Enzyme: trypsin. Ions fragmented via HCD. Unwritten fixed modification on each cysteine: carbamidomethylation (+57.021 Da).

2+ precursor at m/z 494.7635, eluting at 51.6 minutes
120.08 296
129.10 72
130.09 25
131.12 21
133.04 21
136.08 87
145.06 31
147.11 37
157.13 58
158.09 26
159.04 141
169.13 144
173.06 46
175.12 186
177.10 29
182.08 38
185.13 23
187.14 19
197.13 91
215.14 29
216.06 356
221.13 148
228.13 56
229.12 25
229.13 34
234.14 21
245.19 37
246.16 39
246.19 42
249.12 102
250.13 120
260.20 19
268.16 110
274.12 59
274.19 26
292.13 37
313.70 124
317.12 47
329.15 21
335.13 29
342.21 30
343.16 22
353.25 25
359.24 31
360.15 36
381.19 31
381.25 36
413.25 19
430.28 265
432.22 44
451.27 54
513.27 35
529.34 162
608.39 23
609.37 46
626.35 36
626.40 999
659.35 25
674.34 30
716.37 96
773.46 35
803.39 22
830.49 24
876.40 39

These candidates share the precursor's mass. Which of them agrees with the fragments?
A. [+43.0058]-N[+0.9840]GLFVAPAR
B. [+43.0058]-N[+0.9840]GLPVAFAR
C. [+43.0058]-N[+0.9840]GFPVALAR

The answer is [+43.0058]-N[+0.9840]GFPVALAR, option C. The counts of b and y ions that match are 7 for A, 7 for B and 11 for C.

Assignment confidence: 99%
Explained peaks:
ion	m/z
y6	626.40
b2	216.06
imm. F	120.08
y4	430.28
y1	175.12
y5	529.34
internal PV-CO	169.13
b1	159.04
y6²⁺	313.70
internal PVA	268.16
internal PV	197.13
internal AL-CO	157.13
y6-NH3	609.37
y2	246.16
internal PVAL	381.25
y7	773.46
y2-NH3	229.13
y3	359.24
y3-NH3	342.21
a3	335.13
y1-NH3	158.09
y8	830.49
internal AL	185.13
y4-NH3	413.25